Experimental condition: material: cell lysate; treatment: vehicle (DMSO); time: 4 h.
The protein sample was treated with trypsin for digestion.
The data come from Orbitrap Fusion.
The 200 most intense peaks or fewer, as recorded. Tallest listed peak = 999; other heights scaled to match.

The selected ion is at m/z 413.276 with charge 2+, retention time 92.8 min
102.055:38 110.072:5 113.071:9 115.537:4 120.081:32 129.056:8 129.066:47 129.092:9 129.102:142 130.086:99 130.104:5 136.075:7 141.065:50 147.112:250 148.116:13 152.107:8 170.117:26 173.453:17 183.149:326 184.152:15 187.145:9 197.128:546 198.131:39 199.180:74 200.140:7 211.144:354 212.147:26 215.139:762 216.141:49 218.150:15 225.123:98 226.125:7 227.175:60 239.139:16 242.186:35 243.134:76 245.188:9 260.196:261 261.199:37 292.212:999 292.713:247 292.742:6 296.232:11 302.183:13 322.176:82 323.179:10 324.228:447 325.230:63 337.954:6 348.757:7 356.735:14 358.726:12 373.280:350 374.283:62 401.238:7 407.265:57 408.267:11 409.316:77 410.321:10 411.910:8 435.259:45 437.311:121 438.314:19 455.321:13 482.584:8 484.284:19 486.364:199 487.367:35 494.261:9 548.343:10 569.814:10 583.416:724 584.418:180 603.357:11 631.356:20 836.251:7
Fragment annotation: 147.112 = y1+ +K; 260.196 = y2+ +I; 373.280 = y3+ +I; 486.364 = y4+ +L; 583.416 = y5+ +P; 292.212 = y5++; 348.757 = y6++ +L; 243.134 = b2+ +EL; 129.102 = y1-H2O+; 130.086 = y1-NH3+; 242.186 = y2-H2O+; 225.123 = b2-H2O+; 322.176 = b3-H2O+; 435.259 = b4-H2O+; 548.343 = b5-H2O+; 102.055 = a1+; 215.139 = a2+; 183.149 = internal LP-CO; 199.180 = internal LI-CO; 211.144 = internal LP; 227.175 = internal LI; 324.228 = internal LPL; 437.311 = internal LPLI; 130.104 = y1-H2O+ isotope; 148.116 = y1+ isotope; 184.152 = internal LP-CO isotope; 212.147 = internal LP isotope; 216.141 = a2+ isotope; 226.125 = b2-H2O+ isotope; 261.199 = y2+ isotope; 292.713 = y5++ isotope; 323.179 = b3-H2O+ isotope; 325.230 = internal LPL isotope; 374.283 = y3+ isotope; 438.314 = internal LPLI isotope; 487.367 = y4+ isotope; 584.418 = y5+ isotope
Ranking:
- ELPLIIK (low, 50%)
- ELPIIIK (low, 50%)
Leucine and isoleucine cannot be told apart here.
Neutral mass: 824.537 Da